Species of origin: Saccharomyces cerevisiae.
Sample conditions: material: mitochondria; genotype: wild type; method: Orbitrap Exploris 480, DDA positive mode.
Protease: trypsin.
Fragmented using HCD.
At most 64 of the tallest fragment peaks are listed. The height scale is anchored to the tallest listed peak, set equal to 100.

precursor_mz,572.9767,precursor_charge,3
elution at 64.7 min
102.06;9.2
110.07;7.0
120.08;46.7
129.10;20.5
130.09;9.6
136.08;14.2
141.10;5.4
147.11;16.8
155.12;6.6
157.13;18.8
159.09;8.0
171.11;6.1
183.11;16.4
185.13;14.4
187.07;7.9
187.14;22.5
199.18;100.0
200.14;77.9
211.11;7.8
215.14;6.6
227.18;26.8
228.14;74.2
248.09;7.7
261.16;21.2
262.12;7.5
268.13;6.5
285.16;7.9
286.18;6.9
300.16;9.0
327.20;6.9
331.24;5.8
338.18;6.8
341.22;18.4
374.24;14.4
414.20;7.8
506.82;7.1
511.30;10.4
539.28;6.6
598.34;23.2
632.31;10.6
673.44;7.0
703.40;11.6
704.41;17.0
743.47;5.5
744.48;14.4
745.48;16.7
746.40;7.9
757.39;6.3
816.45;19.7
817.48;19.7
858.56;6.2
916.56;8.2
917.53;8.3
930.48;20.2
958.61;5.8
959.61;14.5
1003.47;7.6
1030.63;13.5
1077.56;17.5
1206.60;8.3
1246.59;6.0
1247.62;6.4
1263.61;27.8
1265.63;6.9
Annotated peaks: 199.18 -> a2+, 200.14 -> IN-CO internal, 228.14 -> IN internal, 120.08 -> immonium F, 1263.61 -> y11+, 227.18 -> b2+, 598.34 -> y5+, 261.16 -> y2+, 129.10 -> y1-H2O+, 930.48 -> y8+, 816.45 -> y7+, 341.22 -> b3+, 1077.56 -> y9+, 147.11 -> y1+, 374.24 -> y3+, 632.31 -> y11++, 511.30 -> y4+, 130.09 -> y1-NH3+, 102.06 -> immonium E, 300.16 -> LGE internal, 1206.60 -> b11+, 285.16 -> NLG internal, 187.07 -> GE internal, 414.20 -> NLGE internal, 262.12 -> FN internal, 110.07 -> immonium H, 338.18 -> SHL internal, 539.28 -> y9++, 171.11 -> LG internal, 1246.59 -> y11-NH3+
Call: IINLGEFNAFSHLNK (99%)
Theoretical neutral mass: 1715.8995 Da
Error: +5.1 ppm
Explained intensity: 65%
Bond coverage: 11 of 14
Protein match: Aspartate--tRNA ligase, mitochondrial (MSD1, P15179)
Protein's organism: Saccharomyces cerevisiae